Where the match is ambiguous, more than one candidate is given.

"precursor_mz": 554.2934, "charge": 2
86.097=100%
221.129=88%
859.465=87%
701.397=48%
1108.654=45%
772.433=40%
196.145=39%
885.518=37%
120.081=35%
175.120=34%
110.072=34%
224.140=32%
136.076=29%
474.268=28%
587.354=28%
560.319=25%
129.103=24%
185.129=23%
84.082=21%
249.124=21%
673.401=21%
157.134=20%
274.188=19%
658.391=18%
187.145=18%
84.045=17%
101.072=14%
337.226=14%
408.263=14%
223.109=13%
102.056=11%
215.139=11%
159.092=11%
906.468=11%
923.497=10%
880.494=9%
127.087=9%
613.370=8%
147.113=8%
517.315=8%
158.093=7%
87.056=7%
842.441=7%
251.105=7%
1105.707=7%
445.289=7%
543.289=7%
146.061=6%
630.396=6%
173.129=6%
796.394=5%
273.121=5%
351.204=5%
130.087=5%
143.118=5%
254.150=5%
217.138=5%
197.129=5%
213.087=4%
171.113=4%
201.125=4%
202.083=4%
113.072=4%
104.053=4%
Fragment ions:
m/z 175.120: y1 +R
m/z 274.188: y2 +V
m/z 474.268: y4 +AE
m/z 587.354: y5 +I
m/z 658.391: y6 +A
m/z 772.433: y7 +N
m/z 859.465: y8 +S
m/z 249.124: b2 +TF
m/z 158.093: y1-NH3
m/z 842.441: y8-NH3
m/z 221.129: a2
m/z 157.134: internal AI-CO
m/z 185.129: internal AI
m/z 202.083: internal SN
m/z 273.121: internal SNA
m/z 84.045: E-H2O immonium
m/z 86.097: L/I immonium
m/z 87.056: N immonium
m/z 102.056: E immonium
m/z 120.081: F immonium
Suggested sequence: TFSNAIAEVR
Estimated probability: 99%
Modified residues: none | Chemical formula: C48H78N14O16 | Theoretical neutral mass: 1106.5720 Da | Precursor mass error: +0.2 ppm | Intensity explained: 49% | Bonds covered: 7 of 9

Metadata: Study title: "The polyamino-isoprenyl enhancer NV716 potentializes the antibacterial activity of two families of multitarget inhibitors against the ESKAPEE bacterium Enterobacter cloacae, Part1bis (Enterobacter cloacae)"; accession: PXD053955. The analysed material came from Enterobacter cloacae. Experimental condition: strain: ATCC 23355; material: cell lysate; extract: streptavidin enrichment of click-labelled proteins. Cleavage enzyme: trypsin. Measured on Q Exactive Plus. The peak lists were processed by MaxQuant, which moves fragments of known charge to their 1+ m/z.